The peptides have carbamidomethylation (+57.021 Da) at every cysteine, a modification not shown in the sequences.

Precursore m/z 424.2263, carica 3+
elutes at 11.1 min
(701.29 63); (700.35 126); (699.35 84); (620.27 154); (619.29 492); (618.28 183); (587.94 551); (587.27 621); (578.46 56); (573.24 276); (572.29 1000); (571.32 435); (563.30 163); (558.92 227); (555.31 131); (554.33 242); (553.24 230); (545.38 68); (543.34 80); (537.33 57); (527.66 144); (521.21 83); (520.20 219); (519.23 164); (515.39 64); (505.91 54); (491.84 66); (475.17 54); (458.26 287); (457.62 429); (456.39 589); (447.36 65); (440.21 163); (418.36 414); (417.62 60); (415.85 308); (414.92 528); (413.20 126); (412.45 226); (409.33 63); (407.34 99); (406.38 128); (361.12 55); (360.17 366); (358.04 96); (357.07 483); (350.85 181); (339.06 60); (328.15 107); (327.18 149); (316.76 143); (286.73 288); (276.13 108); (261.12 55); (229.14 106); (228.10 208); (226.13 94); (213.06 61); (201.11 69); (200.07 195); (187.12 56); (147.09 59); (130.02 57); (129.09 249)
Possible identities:
  QAAADGGRSPRGK	0.45
  none of these	0.55
Precursor neutral mass: 1269.657 Da
Peaks accounted for: 129.09 = y1-H2O, 147.09 = y1, 187.12 = y2-NH3, 200.07 = b2, 350.85 = y6++, 360.17 = y3, 361.12 = y3 isotope, 418.36 = prec-H2O+++, 440.21 = b5-NH3 or y4-NH3, 456.39 = b10++, 571.32 = b7, 572.29 = y12++, 700.35 = y6, 701.29 = y6 isotope

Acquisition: Biological source: Mus musculus. Sample conditions: material: aortic arch; genotype: Ldlr knockout; medium: high-fat diet; time: 15 weeks of treatment; treatment: control antisense oligonucleotide (ASO-CT). The enzyme used for digestion was trypsin. Peptides were fragmented with CID and the spectra were recorded on Orbitrap Fusion Lumos. MS2 resolution: low (0.5 m/z tolerance).